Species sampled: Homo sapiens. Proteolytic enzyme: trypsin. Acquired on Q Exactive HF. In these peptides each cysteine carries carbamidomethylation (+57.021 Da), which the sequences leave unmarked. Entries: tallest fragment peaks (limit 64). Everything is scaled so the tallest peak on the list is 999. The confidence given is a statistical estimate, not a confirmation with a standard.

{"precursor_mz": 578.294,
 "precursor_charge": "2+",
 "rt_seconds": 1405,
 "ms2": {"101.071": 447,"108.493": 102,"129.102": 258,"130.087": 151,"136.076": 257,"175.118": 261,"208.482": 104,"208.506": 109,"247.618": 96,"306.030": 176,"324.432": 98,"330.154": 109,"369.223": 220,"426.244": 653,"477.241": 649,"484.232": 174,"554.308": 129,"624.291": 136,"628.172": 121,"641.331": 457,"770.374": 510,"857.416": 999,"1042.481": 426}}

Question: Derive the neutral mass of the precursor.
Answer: The calculation (m/z − 1.00728) × 2 returns 1154.573 Da.

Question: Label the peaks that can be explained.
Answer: 101.071 immonium Q, 175.118 y1, 369.223 y3, 426.244 y4, 484.232 y9-H2O^2, 554.308 y5, 641.331 y6, 770.374 y7, 857.416 y8, 1042.481 y10

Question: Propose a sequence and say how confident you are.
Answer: LGQSESQGPPR
Confidence: very strong, 99%